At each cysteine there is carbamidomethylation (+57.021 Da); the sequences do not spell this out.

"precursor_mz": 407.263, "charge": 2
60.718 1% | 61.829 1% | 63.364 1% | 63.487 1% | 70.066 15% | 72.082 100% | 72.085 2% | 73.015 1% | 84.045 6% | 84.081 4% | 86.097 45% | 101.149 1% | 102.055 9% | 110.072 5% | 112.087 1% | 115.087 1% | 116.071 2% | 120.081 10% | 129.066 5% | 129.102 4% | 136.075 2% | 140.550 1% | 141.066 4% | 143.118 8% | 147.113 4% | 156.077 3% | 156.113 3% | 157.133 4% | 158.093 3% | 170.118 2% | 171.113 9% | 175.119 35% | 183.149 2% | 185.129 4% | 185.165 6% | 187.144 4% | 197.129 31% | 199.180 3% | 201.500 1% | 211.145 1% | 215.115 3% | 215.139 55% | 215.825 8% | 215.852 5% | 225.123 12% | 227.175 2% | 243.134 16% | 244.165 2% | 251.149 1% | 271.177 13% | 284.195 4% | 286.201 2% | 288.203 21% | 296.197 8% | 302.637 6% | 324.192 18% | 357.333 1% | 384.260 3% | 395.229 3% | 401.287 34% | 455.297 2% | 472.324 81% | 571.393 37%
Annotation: 72.08 [Imm-V] | 84.05 [Imm-E-H2O] | 86.10 [Imm-L/I] | 102.06 [a_1] | 112.09 [Imm-R-NH3] | 143.12 [int(VA-CO)] | 157.13 [int(AL-CO)] | 158.09 [y_1-NH3] | 171.11 [int(VA)] | 175.12 [y_1] | 185.13 [int(AL)] | 199.18 [int(LL-CO)] | 215.14 [a_2] | 225.12 [b_2-H2O] | 227.18 [int(LL)] | 243.13 [b_2] | 271.18 [y_2-NH3] | 284.20 [int(LVA)] | 286.20 [y_5²⁺] | 288.20 [y_2] | 324.19 [b_3-H2O] | 384.26 [y_3-NH3] | 395.23 [b_4-H2O] | 401.29 [y_3] | 455.30 [y_4-NH3] | 472.32 [y_4] | 571.39 [y_5]
Assignment: ELVALLR
Assignment confidence: 99%
Other possibilities: none
Molecular formula: C37H68N10O10
Protein's organism: Echinococcus multilocularis
Neutral mass: 812.511 Da
Order not fixed by the main ion series: E1-L2

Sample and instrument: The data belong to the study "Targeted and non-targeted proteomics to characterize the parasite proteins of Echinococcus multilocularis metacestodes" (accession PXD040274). The sample under study is from Echinococcus multilocularis. Experimental condition: material: metacestode vesicle tissue; method: nanoLC C18, Q Exactive, data-dependent label-free. Digest: trypsin. The data were collected using HCD fragmentation.